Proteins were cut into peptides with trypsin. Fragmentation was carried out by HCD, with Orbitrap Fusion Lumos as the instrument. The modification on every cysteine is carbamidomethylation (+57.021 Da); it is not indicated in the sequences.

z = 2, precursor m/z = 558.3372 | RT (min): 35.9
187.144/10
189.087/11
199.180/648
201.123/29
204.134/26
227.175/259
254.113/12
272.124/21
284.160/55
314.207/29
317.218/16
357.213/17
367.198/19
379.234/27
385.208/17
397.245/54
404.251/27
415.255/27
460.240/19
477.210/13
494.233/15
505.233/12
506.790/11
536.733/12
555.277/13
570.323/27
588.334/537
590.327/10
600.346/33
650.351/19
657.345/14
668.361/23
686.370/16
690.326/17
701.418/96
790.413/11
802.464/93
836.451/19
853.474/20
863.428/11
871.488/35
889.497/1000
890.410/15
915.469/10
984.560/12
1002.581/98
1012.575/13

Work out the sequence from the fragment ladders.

A precursor at m/z 558.3372 with charge 2+ means a neutral mass of 1114.660 Da.

y ladder as read from the C-terminus, with water plus a proton (19.018) as the base:
y2 204.134: +185.116 = a gap that could be G + K
y3 317.218: +113.084 = L/I
y4 404.251: +87.033 = S
y6 588.334: +184.083 = a gap that could be P + S
y7 701.418: +113.084 = L/I
y8 802.464: +101.046 = T
y9 889.497: +87.033 = S
y10 1002.581: +113.084 = L/I
Intact peptide (MH+) less the final y ion: 113.09 = L/I

Take a proton (1.007) as the start and read the b series from the N-terminus:
b2 227.175: +226.168 = a mass that would fit L/I + L/I
b3 314.207: +87.032 = S
b4 415.255: +101.048 = T

Combined: LLSTL[184.083 Da]SL[185.116 Da]. These steps give only the mass of each gap. Mass does not tell L from I, so L stands for either.

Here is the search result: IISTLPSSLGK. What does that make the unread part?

184.083 = PS (calculated 184.085)
185.116 = GK (calculated 185.116)
Total: 1114.660 Da calculated, 1114.660 Da from the precursor.

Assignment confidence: very strong, 99%
Ions assigned: ST internal (189.087); a2 (199.180); IS internal (201.123); y2 (204.134); b2 (227.175); PSS-H2O internal (254.113); PSS internal (272.124); b3 (314.207); y3 (317.218); LPSS internal (385.208); b4-H2O (397.245); y4 (404.251); b4 (415.255); y6-H2O (570.323); y6 (588.334); y7 (701.418); y8 (802.464); y9-H2O (871.488); y9 (889.497); y10 (1002.581)